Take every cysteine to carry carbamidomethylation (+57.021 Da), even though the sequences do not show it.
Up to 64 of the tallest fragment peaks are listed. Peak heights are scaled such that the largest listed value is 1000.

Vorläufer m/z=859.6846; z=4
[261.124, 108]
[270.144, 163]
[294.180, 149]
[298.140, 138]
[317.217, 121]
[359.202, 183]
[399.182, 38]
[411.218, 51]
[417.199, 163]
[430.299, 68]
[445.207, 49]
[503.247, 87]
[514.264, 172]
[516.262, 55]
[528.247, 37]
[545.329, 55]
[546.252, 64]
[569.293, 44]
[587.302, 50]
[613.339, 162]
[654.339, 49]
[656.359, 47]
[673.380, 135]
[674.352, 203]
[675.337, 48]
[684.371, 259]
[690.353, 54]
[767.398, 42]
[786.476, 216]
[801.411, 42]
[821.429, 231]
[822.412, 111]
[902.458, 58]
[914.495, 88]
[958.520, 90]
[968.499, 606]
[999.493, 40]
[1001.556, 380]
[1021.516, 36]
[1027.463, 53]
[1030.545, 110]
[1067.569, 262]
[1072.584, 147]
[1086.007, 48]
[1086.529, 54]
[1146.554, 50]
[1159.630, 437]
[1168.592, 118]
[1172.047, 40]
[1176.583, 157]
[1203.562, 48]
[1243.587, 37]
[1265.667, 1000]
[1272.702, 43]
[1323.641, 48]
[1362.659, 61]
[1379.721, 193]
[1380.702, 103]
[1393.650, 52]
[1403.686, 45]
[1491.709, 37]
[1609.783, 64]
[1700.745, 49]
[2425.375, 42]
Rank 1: DLKPEAFTKPYLEFM[Oxidation]TENPTVFHAVGYFK (90%)
Molecular formula: C163H235N35O45S | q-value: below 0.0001 | Species: Sordaria macrospora
Labelled peaks:
- 294.180: y2
- 514.264: y4
- 613.339: y5
- 684.371: y6
- 821.429: y7
- 411.218: y7++
- 968.499: y8
- 1067.569: y9
- 1168.592: y10
- 1265.667: y11
- 1379.721: y12
- 690.353: y12++
- 1609.783: y14
- 1203.562: y20++
- 1491.709: y25++
- 654.339: b6
- 801.411: b7
- 902.458: b8
- 1030.545: b9
- 1086.007: b18++
- 1362.659: y12-NH3
- 1146.554: y19-NH3++
- 1403.686: b24-NH3++
- 261.124: int. PY
- 298.140: int. PEA
- 445.207: int. PEAF
- 503.247: int. PYLE
- 546.252: int. PEAFT
- 674.352: int. PEAFTK

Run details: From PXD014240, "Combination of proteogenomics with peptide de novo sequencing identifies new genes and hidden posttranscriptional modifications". Species: Sordaria macrospora. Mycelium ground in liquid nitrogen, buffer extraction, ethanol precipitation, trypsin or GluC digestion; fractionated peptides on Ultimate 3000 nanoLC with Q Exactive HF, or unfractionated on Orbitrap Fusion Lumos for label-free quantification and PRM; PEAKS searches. Recorded for this sample: strain: R19027 (wild type); genotype: wild type; genome: PRJNA391581; material: mycelium; time: 7 days; medium: BMM liquid medium; method: trypsin digestion, pH 8. Proteolysis: trypsin.